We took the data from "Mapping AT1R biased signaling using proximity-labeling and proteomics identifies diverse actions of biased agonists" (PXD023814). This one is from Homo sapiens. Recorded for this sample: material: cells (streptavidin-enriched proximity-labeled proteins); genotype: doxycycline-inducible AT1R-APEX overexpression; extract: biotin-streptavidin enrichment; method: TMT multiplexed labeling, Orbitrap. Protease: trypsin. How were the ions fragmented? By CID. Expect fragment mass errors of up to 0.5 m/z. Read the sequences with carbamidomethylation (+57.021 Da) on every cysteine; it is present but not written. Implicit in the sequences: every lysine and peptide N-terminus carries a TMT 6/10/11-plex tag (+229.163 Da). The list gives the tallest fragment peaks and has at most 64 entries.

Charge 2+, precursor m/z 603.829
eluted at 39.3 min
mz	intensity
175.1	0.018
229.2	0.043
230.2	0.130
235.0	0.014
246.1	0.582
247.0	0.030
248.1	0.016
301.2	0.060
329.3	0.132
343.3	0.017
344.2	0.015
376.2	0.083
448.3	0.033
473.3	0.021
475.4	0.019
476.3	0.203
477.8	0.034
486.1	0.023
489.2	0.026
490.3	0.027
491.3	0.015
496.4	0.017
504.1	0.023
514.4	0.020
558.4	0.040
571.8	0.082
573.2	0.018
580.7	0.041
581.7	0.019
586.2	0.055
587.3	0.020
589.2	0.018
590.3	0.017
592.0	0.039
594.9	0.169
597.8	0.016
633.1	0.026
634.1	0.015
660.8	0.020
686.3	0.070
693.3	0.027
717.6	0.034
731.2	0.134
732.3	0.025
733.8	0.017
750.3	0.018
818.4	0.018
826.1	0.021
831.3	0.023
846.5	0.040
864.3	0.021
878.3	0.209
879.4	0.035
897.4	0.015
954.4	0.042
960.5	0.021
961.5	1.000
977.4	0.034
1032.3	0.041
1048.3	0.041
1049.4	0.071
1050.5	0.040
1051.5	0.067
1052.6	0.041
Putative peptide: VFPLCDAR
Confidence in the match: confident, 99%
PTMs: only the fixed ones | Chemical formula: C51[13C]4H88N13[15N]O14S | Theoretical neutral mass: 1205.6430 Da | Intensity explained: 65% | Bonds covered: 6 of 7 | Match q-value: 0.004 | Source protein: Tyrosine-protein kinase transmembrane receptor ROR2 (ROR2, Q01974) | Residues: 235-242 | Organism: Homo sapiens | Neutral mass: 1205.643 Da | Specificity: one end was not made by the enzyme | Stretches of unproven order: P3-L4
Annotation: 229.2: y2-17, 246.1: y2, 301.2: a1, 329.3: b1, 448.3: a2, 476.3: b2, 504.1: y4-17, 594.9: p-18(2+), 686.3: b4, 731.2: y6, 732.3: y6+i, 846.5: b5, 878.3: y7, 879.4: y7+i, 961.5: b6, 1032.3: b7